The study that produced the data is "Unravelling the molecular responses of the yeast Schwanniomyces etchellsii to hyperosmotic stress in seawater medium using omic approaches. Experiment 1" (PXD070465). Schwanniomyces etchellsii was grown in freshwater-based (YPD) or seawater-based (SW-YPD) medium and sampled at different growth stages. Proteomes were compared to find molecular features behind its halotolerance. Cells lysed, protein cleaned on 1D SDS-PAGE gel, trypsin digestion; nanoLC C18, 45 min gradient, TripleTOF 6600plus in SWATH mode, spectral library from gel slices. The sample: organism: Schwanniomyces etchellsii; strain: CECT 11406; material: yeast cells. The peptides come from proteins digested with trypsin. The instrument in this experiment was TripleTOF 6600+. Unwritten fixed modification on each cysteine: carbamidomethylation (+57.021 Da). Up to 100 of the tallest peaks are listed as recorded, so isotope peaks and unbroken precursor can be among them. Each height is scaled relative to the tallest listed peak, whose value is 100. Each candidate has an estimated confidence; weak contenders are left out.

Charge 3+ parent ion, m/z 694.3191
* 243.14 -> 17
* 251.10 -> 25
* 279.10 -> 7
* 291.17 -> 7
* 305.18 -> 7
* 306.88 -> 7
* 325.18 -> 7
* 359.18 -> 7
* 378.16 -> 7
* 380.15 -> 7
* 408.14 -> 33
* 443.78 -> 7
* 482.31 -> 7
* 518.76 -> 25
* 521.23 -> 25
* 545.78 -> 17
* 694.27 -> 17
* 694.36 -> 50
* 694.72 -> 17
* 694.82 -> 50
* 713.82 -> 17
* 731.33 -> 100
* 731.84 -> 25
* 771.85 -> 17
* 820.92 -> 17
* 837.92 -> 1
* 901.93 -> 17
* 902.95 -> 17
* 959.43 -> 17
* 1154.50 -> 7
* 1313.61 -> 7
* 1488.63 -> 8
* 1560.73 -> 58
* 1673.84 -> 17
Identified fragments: y13++ (731.33), y14 (1560.73), y15 (1673.84), y16++ (901.93), y17++ (959.43), b2 (279.10), b3 (408.14), b4 (521.23), y14-H2O++ (771.85), a2 (251.10), a3 (380.15)
What it could be:
1. YDELVQEDDEGRLASEGR - very likely
Calculated mass: 2079.9345 Da
Mass error: +0.5 ppm
Precursor neutral mass: 2079.935 Da